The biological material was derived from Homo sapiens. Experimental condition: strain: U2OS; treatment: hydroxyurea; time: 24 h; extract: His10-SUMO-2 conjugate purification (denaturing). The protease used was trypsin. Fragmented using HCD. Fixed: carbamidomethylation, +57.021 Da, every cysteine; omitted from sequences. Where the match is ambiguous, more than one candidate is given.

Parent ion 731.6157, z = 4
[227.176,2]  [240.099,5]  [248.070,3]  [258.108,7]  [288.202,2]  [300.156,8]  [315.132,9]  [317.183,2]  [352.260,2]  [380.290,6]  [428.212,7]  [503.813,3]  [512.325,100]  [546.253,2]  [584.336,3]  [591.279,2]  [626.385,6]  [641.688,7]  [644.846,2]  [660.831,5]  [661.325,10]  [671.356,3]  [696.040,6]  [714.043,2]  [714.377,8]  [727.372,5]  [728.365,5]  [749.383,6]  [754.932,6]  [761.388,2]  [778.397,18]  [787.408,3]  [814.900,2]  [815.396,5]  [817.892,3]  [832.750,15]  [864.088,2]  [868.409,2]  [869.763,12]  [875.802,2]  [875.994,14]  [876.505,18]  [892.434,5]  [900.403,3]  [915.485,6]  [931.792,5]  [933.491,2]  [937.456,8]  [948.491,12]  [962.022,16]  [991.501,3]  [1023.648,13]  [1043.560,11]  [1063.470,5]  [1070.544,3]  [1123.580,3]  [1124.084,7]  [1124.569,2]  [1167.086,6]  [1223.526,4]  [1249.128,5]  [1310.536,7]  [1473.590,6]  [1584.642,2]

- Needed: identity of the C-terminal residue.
  Arginine (R).

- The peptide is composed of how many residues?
  It contains 25 residues.

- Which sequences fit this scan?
  LGEQYSCYGDGGKQELDPQRLQIIR [confident]

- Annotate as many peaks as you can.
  {"227.18": "internal II", "240.10": "internal EQ-H2O", "248.07": "internal SC", "258.11": "internal EQ", "288.20": "y2", "300.16": "b3", "315.13": "internal GEQ", "428.21": "b4", "503.81": "y8-NH3 2+", "512.33": "y8 2+", "584.34": "y15 3+", "591.28": "b5", "626.39": "y10 2+", "641.69": "y17 3+", "696.04": "y18 3+", "727.37": "parent-NH3 4+", "749.38": "y19 3+", "754.93": "y12 2+", "778.40": "y20 3+", "832.75": "y21 3+", "875.99": "y15 2+", "937.46": "y24 3+", "962.02": "y17 2+", "1023.65": "y8", "1043.56": "y18 2+", "1063.47": "b19 2+", "1123.58": "y19 2+", "1124.08": "y19 2+ iso1", "1167.09": "y20 2+"}

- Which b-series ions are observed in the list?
  b3, b4, b5 and b19.

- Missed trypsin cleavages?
  Cleavage did not occur after K13 and R20; the total is 2.